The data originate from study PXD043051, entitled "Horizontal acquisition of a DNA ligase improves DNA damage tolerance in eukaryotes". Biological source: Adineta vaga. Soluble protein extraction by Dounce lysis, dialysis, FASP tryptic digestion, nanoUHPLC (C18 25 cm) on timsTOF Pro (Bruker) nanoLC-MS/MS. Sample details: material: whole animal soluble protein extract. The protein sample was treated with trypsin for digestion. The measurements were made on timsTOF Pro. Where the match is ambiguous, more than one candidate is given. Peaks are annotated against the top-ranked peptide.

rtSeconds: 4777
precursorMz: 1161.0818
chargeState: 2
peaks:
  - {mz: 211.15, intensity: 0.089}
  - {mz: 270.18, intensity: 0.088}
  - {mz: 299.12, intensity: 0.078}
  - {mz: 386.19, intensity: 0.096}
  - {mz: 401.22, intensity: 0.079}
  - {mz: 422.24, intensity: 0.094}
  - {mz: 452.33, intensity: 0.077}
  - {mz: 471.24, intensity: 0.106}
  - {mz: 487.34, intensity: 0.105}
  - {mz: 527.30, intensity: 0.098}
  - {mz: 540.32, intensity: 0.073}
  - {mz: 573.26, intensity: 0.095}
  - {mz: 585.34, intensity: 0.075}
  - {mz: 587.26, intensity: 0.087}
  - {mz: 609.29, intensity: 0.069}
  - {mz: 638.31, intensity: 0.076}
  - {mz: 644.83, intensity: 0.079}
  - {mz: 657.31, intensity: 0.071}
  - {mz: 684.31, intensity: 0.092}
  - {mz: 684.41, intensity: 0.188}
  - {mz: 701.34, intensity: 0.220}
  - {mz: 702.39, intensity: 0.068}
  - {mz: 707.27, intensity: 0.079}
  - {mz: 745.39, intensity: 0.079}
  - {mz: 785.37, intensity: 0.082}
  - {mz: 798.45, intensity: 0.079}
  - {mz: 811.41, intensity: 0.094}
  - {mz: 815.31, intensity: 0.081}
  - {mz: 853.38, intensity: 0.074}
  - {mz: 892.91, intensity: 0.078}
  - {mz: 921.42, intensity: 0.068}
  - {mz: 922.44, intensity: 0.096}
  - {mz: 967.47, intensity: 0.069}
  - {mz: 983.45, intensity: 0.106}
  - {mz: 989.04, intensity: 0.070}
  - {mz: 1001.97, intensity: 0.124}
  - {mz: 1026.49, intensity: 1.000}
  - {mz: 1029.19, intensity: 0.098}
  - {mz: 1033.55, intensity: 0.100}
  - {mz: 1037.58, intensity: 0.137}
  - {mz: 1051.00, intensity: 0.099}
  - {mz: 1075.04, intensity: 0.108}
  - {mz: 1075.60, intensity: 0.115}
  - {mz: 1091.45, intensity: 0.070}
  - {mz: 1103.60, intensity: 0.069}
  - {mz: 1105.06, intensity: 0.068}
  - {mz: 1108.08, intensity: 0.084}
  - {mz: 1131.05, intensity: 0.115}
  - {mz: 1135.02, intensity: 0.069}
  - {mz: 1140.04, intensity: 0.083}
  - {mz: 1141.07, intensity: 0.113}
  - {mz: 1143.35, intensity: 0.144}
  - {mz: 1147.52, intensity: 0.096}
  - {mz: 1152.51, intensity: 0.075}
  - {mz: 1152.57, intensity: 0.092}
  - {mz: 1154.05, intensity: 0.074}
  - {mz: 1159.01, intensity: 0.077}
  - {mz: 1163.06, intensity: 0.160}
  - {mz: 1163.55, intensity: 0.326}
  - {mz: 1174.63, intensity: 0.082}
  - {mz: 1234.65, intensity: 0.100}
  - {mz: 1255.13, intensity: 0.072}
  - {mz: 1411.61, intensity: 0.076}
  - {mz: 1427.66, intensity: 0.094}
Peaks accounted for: 422.24 (y3), 853.38 (y7), 1147.52 (y9), 892.91 (y16++), 921.42 (y17++), 1026.49 (y19++), 270.18 (b3), 684.41 (b7), 798.45 (b9), 1103.60 (b12), 1174.63 (b13), 1075.60 (a12), 1152.57 (prec-NH3++)
ID: LGVPLGFGGPHAAFFAC(cam)AEQFK
Confidence: strong
Formula: C110H157N27O27S
Intensity explained: 30%
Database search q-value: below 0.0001
Residues the ladder does not order: L1-V3, P4-L5, P10-A12, A16-E19, Q20-K22